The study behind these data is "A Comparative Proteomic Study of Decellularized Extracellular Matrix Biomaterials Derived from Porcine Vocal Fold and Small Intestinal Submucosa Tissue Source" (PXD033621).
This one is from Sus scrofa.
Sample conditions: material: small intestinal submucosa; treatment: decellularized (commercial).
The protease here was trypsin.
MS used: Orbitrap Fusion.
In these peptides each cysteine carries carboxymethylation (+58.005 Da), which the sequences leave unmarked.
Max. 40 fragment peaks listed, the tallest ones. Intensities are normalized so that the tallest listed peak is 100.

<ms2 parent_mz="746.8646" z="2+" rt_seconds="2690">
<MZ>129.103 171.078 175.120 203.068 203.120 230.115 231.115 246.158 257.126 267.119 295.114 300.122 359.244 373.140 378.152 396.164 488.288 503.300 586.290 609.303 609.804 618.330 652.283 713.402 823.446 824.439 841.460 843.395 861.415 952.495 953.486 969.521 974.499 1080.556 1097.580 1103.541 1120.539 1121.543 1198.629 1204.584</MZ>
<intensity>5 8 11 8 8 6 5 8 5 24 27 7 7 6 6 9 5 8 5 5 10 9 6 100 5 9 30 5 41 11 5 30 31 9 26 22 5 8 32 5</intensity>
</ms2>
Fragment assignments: [(175.120, "y1"), (246.158, "y2"), (359.244, "y3"), (488.288, "y4"), (713.402, "y6"), (841.460, "y7"), (969.521, "y8"), (1097.580, "y9"), (1198.629, "y10"), (295.114, "b2"), (396.164, "b3"), (652.283, "b5"), (823.446, "y7-H2O"), (824.439, "y7-NH3"), (952.495, "y8-NH3"), (1080.556, "y9-NH3"), (231.115, "b2-CH4SO"), (378.152, "b3-H2O"), (267.119, "a2"), (230.115, "int. TQ"), (257.126, "int. QQ")]
Best match: M[Oxidation]FTQQQPQELAR (very strong)
Modifications: oxidation on M1
Monoisotopic mass: 1491.7140 Da
Precursor error: +0.4 ppm
Intensity explained: 65%
Backbone bonds with an ion: 9 of 11
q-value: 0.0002
Observed mass: 1491.715 Da
Likely co-fragmented peptide: SDSTEIDQDTINR, 2+, precursor 747.34. Ions: b2 203.068, y4 503.300, y5 618.330, y7 861.415, y8 974.499, y9 1103.541